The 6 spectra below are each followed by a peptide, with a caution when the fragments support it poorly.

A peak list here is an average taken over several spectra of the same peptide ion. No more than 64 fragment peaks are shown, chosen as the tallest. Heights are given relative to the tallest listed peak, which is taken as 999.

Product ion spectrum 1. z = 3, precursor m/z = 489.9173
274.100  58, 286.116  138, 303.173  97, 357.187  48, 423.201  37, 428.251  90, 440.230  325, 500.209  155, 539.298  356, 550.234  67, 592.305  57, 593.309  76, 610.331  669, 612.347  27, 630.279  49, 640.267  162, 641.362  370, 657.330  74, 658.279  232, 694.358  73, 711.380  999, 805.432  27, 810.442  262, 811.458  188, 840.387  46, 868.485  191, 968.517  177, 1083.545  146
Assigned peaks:
274.100,int(DGT)
286.116,b3
303.173,y2
423.201,y3-NH3
440.230,y3
500.209,b5
539.298,y4
593.309,y5-NH3
610.331,y5
630.279,a7
640.267,b7-H2O
657.330,y12^2+
658.279,b7
694.358,y6-NH3
711.380,y6
810.442,y7
811.458,y7 isotope
840.387,b9-H2O
968.517,y9
1083.545,y10
Ranked matches:
1) PGMVDGTVTAVHQR - 0.99
Monoisotopic mass: 1466.7300 Da

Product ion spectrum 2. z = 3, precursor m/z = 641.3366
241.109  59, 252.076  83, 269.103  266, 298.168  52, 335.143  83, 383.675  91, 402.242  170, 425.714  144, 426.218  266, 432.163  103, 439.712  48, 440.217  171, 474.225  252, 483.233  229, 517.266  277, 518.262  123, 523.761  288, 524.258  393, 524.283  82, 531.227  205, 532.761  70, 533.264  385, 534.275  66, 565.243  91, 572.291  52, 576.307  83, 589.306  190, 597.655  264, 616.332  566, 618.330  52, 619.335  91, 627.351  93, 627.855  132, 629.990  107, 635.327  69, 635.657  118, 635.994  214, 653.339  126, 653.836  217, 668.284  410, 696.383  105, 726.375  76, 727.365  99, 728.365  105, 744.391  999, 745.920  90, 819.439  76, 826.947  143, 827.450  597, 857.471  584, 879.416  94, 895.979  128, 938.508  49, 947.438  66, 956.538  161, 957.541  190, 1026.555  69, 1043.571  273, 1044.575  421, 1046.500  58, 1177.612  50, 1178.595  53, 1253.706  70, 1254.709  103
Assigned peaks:
241.109,a2
269.103,b2
402.242,y3
432.163,b3
439.712,b7^2+
474.225,b8-H2O^2+
483.233,b8^2+
517.266,y4
518.262,y4 isotope
523.761,b9-H2O^2+
531.227,b4
532.761,b9^2+
589.306,b10^2+
597.655,y15^3+
616.332,y5
619.335,y11-NH3^2+
627.855,y11^2+
635.327,prec-H2O^3+
635.657,prec-NH3^3+
635.994,prec-NH3^3+ isotope
653.836,b11^2+
668.284,b5
696.383,y12^2+
727.365,y6-H2O
728.365,y6-NH3
745.920,y13^2+
827.450,y14^2+
895.979,y15^2+
947.438,b8-H2O
957.541,y8
1026.555,y9-H2O
1044.575,y9
1046.500,b9-H2O
1177.612,b10
1254.709,y11
Ranked matches:
1) MHYVHPLSVIQ(deam)VDNLR - 0.99
Monoisotopic mass: 1920.9880 Da

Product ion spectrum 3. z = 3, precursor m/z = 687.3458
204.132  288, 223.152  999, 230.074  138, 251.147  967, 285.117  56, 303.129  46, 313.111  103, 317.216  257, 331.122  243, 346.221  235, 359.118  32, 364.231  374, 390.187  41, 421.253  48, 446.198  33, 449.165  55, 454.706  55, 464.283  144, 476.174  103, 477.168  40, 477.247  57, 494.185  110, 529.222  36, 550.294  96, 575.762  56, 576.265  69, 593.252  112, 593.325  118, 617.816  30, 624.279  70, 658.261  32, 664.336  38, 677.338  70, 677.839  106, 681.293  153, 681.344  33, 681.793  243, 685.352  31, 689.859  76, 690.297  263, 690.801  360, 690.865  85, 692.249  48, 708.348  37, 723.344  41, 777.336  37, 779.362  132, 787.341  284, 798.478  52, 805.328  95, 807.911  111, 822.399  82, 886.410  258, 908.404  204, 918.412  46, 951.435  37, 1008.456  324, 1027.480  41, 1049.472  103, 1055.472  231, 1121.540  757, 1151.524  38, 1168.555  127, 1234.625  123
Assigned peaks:
446.198,b4
477.247,y9-H2O^2+
681.344,prec-H2O^3+
807.911,y15^2+
Ranked matches:
1) MEGKPVEGFNHSTSSLLAR - 0.60
2) other - 0.40

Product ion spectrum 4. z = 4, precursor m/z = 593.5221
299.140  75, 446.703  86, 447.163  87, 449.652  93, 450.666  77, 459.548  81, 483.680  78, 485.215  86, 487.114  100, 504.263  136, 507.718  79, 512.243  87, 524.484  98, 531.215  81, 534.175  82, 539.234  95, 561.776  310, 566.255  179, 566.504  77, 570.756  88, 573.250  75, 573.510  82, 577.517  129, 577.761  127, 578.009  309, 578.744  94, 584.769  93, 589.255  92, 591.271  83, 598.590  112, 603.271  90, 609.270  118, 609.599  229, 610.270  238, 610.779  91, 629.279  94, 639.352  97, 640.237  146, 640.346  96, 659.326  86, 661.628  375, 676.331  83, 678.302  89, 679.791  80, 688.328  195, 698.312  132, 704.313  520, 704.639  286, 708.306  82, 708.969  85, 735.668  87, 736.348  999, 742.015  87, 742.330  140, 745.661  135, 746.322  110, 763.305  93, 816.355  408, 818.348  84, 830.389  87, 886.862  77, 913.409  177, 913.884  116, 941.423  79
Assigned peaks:
450.666,b8^2+
504.263,y8^2+
561.776,y9^2+
577.517,prec-CH4SO^4+
577.761,prec-CH4SO^4+ isotope
578.009,prec-CH4SO^4+ 2nd isotope
589.255,prec-NH3^4+
603.271,b6
609.270,y15^3+
609.599,y15^3+ isotope
610.270,y10-H2O^2+
610.779,y10-NH3^2+
639.352,y5
676.331,b7-CH4SO
704.313,y18^3+
704.639,y18^3+ isotope
736.348,y12^2+
742.015,y19^3+
816.355,y13^2+
913.409,y15^2+
Ranked matches:
1) M(ox)LEGVGHC(cam)PHDDRPDLVHDR - 0.90
Monoisotopic mass: 2370.0593 Da

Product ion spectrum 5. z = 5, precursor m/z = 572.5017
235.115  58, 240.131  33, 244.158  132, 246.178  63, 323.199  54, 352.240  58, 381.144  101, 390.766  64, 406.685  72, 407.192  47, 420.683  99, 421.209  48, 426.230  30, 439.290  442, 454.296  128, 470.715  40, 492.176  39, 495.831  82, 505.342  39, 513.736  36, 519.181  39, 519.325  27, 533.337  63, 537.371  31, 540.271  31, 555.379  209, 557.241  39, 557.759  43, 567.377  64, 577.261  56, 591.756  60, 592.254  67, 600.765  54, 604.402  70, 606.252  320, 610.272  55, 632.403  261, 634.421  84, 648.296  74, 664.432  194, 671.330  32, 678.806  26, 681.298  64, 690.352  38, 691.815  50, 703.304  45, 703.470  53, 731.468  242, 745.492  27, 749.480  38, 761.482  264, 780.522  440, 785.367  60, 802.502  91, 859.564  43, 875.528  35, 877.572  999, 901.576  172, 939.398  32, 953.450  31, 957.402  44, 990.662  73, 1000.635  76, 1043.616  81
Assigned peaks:
244.158,y2
381.144,int(HQD)
420.683,b7^2+
421.209,int(PHVS)
426.230,int(EKPA)
454.296,y4
513.736,b9^2+
557.241,b10^2+
567.377,y5
591.756,b11-H2O^2+
592.254,b11-NH3^2+
600.765,b11^2+
606.252,b5
648.296,b12-H2O^2+
664.432,y6
691.815,b13-H2O^2+
703.304,b6
761.482,y7
875.528,y8
1043.616,y10
Ranked matches:
1) PQHQDPHVSSSLSASEKPANPPLPLPK - 0.99
Monoisotopic mass: 2857.4723 Da

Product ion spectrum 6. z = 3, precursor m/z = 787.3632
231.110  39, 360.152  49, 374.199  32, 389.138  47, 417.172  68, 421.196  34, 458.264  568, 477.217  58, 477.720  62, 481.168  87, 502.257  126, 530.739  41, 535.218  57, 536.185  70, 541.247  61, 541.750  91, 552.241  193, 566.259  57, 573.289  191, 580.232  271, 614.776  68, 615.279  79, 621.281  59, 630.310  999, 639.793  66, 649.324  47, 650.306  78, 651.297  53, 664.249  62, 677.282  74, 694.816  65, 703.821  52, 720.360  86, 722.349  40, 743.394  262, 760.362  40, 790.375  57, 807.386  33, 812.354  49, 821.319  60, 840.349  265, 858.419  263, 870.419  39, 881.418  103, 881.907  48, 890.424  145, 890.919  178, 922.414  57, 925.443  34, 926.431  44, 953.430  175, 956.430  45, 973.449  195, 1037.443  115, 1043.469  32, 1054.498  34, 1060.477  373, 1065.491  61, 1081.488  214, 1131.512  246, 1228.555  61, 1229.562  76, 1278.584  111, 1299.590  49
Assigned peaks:
231.110,b2
360.152,b3
374.199,int(PYL)
417.172,b4
421.196,y8-NH3^2+
458.264,y4
530.739,y10^2+
552.241,a5
566.259,y11^2+
573.289,y5
580.232,b5
630.310,y6
639.793,y12^2+
650.306,int(PYLQ(deam)F)
677.282,b6
743.394,y7
812.354,a7
840.349,b7
858.419,y8
881.907,y16-H2O^2+
890.919,y16^2+
925.443,a8
953.430,b8
956.430,y9-NH3
973.449,y9
1043.469,y10-NH3
1060.477,y10
1065.491,y19^2+
1131.512,y11
1229.562,b10
1278.584,y12
Ranked matches:
1) MVEGYPYLQ(deam)FASDDIGDPSVR - 0.99
Monoisotopic mass: 2359.0678 Da

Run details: Source organism: Zea mays. Fragmentation: CID.